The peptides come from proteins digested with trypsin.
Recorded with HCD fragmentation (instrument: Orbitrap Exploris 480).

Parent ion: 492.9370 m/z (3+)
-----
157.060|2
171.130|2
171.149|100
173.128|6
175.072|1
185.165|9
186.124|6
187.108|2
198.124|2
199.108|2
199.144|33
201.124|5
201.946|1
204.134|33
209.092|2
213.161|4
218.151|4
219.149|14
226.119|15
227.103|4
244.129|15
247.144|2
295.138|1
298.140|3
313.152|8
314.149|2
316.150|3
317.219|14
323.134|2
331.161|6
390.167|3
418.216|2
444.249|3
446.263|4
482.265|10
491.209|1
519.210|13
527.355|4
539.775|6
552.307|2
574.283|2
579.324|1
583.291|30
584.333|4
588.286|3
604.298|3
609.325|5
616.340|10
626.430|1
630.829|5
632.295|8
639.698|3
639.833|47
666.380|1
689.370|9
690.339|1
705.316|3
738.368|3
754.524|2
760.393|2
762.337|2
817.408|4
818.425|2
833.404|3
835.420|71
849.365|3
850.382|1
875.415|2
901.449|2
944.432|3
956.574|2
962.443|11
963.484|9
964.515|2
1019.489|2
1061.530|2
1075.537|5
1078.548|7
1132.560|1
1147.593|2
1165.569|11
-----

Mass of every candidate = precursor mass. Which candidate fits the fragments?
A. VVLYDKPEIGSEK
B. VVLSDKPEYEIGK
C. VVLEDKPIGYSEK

B - VVLSDKPEYEIGK. Looking at matched b and y ions, we get 6 for A, 15 for B and 5 for C.

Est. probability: 0.99
Fragment annotation:
* 171.149 = a2+
* 173.128 = int(LS-CO)
* 185.165 = int(VL-CO)
* 186.124 = y2-H2O+
* 187.108 = y2-NH3+
* 199.108 = int(PE-CO)
* 199.144 = b2+
* 201.124 = int(LS)
* 204.134 = y2+
* 209.092 = int(PE-H2O)
* 213.161 = int(VL)
* 227.103 = int(PE)
* 244.129 = int(DK)
* 298.140 = int(LSD-H2O)
* 313.152 = int(SDK-H2O)
* 316.150 = int(LSD)
* 317.219 = y3+
* 331.161 = int(SDK)
* 390.167 = int(PEY)
* 418.216 = y7++
* 444.249 = int(LSDK)
* 446.263 = y4+
* 482.265 = y8++
* 519.210 = int(PEYE)
* 539.775 = y9++
* 574.283 = y10-H2O++
* 583.291 = y10++
* 609.325 = y5+
* 630.829 = y11-H2O++
* 632.295 = int(PEYEI)
* 639.833 = y11++
* 689.370 = y12++
* 738.368 = y6+
* 817.408 = y7-H2O+
* 835.420 = y7+
* 1078.548 = y9+
* 1165.569 = y10+